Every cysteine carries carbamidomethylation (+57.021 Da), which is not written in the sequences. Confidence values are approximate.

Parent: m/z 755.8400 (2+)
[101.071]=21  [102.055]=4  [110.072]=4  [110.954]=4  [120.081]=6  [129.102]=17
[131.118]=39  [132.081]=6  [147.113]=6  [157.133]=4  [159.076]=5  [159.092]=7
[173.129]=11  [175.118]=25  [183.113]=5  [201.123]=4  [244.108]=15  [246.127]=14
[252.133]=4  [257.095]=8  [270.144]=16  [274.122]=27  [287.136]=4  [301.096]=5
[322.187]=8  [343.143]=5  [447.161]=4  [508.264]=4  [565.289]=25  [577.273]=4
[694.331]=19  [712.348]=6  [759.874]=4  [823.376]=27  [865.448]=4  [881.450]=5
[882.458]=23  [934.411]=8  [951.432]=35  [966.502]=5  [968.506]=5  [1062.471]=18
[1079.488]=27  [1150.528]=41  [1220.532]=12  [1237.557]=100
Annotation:
- y1 +R, 175.118
- y2 +F, 322.187
- y3 +W, 508.264
- y4 +G, 565.289
- y5 +E, 694.331
- y6 +E, 823.376
- y7 +Q, 951.432
- y8 +Q, 1079.488
- y9 +A, 1150.528
- y10 +S, 1237.557
- b2 +LC, 274.122
- y7-NH3, 934.411
- y8-NH3, 1062.471
- y10-NH3, 1220.532
- b3-H2O, 343.143
- a2, 246.127
- int SA, 159.076
- int GW, 244.108
- int SAQ, 287.136
- Imm-Q, 101.071
- Imm-E, 102.055
- Imm-F, 120.081
- Imm-W, 159.092
First choice: LCSAQQEEGWFR
Conf.: very strong, 99%
Chemical formula: C65H95N19O21S
Calculated mass: 1509.6671 Da
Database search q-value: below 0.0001
Taxon: Mus musculus
Precursor neutral mass: 1509.665 Da
Residues whose order the peaks leave open: L1-C2

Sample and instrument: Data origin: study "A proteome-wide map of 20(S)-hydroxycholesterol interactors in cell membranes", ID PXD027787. The sample was prepared from Mus musculus. Conditions of this sample: strain: NIH3T3; material: cell lysate; extract: biotinylated 20(S)-hydroxycholesterol probe pulldown. Proteins were proteolysed with trypsin. Frag. method: HCD.